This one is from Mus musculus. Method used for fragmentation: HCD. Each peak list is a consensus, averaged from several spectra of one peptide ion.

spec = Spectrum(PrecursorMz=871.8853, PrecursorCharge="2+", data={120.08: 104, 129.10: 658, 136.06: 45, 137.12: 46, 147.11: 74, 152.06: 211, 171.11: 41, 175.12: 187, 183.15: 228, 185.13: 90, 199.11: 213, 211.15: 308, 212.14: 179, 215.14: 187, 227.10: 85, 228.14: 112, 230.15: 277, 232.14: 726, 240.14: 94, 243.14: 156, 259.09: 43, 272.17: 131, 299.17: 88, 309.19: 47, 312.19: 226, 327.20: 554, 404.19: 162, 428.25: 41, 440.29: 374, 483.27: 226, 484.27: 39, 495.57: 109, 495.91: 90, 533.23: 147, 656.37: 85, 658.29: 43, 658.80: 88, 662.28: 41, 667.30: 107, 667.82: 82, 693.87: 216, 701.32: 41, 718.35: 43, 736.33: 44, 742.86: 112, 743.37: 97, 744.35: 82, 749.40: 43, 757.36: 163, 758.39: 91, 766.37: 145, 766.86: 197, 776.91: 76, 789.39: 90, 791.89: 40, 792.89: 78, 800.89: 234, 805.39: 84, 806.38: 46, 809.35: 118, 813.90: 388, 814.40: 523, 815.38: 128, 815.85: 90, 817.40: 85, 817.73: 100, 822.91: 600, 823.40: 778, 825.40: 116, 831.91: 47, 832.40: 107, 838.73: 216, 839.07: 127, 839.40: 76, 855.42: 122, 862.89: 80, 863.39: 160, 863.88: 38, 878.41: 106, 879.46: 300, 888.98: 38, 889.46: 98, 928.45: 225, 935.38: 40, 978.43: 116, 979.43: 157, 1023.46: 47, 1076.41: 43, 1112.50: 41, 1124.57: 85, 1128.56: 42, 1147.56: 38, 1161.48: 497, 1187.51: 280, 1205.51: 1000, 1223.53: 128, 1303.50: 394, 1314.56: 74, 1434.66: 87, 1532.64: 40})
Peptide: LPTKPET[Phospho]SFEEGDGR (55%) / LPTKPETS[Phospho]FEEGDGR (45%)
The fragments leave the site open.
Fragment annotation (first sequence): y1 (175.12), y2 (232.14), y4 (404.19), y5 (533.23), y6 (662.28), y7 (809.35), y11 (1303.50), y13 (1532.64), b2 (211.15), b3 (312.19), b4 (440.29), y9-H3PO4 (979.43), y11-H3PO4 (1205.51), y12-H3PO4++ (667.30), y13-H3PO4 (1434.66), y14-H3PO4++ (766.37), a2 (183.15), parent-H3PO4++ (822.91), parent-H2O++ (862.89), internal PTK-H2O (309.19), internal PTK (327.20), imm F (120.08), y14-H3PO4++ isotope (766.86), parent-H3PO4++ isotope (823.40), parent-H2O++ isotope (863.39)